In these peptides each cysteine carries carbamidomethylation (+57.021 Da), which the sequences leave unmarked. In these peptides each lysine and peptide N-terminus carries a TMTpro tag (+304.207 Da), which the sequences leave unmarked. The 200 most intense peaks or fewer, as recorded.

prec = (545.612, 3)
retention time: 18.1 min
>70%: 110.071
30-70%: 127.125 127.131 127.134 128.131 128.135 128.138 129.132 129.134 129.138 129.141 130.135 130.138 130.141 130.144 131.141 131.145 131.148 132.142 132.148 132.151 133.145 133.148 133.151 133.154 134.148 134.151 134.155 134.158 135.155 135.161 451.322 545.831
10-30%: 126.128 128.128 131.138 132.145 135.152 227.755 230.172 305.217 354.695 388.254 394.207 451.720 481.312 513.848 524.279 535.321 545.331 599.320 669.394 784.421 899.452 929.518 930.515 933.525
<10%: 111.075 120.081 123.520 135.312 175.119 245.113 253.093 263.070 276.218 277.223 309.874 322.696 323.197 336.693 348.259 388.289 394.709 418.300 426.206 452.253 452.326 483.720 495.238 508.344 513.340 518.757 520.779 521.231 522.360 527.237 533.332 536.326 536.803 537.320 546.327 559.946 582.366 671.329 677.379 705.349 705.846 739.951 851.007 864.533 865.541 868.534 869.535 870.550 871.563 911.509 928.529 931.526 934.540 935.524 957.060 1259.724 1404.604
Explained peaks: 110.071 = imm(H), 111.075 = imm(H) isotope, 120.081 = imm(F), 126.128 = reporter ion, 127.125 = reporter ion, 127.131 = reporter ion, 127.134 = reporter ion, 128.128 = reporter ion, 128.131 = reporter ion, 128.135 = reporter ion, 128.138 = reporter ion, 129.132 = reporter ion, 129.134 = reporter ion, 129.138 = reporter ion, 129.141 = reporter ion, 130.135 = reporter ion, 130.138 = reporter ion, 130.141 = reporter ion, 130.144 = reporter ion, 131.138 = reporter ion, 131.141 = reporter ion, 131.145 = reporter ion, 131.148 = reporter ion, 132.142 = reporter ion, 132.145 = reporter ion, 132.148 = reporter ion, 132.151 = reporter ion, 133.145 = reporter ion, 133.148 = reporter ion, 133.151 = reporter ion, 133.154 = reporter ion, 134.148 = reporter ion, 134.151 = reporter ion, 134.155 = reporter ion, 134.158 = reporter ion, 135.152 = reporter ion, 135.155 = reporter ion, 135.161 = reporter ion, 305.217 = tag ion, 426.206 = b4^2+, 451.322 = y1, 452.253 = b1, 452.326 = y1 isotope, 483.720 = b5^2+, 518.757 = y6^2+, 524.279 = precursor-CH4SO^3+, 527.237 = b6^2+, 535.321 = b2-CH4SO, 536.326 = b2-CH4SO isotope, 582.366 = y2, 599.320 = b2, 669.394 = y3, 784.421 = y4, 899.452 = y5
Hits: {"M[Oxidation]FHDDSMK": "99%"}
Modified residues: oxidation on M1
Bond coverage: 7 of 7
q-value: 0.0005
Species: Homo sapiens
Neutral mass: 1633.814 Da

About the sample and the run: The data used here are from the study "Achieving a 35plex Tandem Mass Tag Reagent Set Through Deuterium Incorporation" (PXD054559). Sample from Homo sapiens. Experimental condition: material: cells. Enzymatic digestion was performed using trypsin. MS/MS fragmentation: HCD.